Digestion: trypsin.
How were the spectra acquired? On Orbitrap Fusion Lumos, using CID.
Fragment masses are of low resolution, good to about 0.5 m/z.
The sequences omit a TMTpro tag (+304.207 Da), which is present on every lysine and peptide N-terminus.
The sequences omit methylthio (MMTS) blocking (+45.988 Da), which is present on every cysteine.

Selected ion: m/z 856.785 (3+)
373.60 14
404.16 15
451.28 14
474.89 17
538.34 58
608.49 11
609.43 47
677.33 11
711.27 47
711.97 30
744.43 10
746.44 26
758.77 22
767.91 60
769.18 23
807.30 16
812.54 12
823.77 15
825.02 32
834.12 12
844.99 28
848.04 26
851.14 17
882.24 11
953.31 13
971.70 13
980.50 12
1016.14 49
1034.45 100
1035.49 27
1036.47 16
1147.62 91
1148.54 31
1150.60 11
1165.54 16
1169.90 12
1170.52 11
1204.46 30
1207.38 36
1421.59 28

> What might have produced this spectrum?
VNSNSLDLPSSSDTTHASK
How sure: 99%

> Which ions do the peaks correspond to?
404.16 (b1 or b5^2), 451.28 (y1), 474.89 (y6^2 or y11^3), 538.34 (y2), 609.43 (y3), 711.27 (y11^2), 744.43 (b12-H2O^2), 746.44 (y4), 767.91 (y12^2), 851.14 (parent-H2O^3), 882.24 (y14^2), 971.70 (b16-H2O^2), 980.50 (b16^2), 1016.14 (b17^2), 1034.45 (b7), 1035.49 (b7 M+1), 1147.62 (b8), 1148.54 (b8 M+1), 1150.60 (y8), 1421.59 (y11)

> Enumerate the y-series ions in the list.
y1, y2, y3, y4, y8, y11, y12 and y14.

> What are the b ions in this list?
b7, b8, b16 and b17.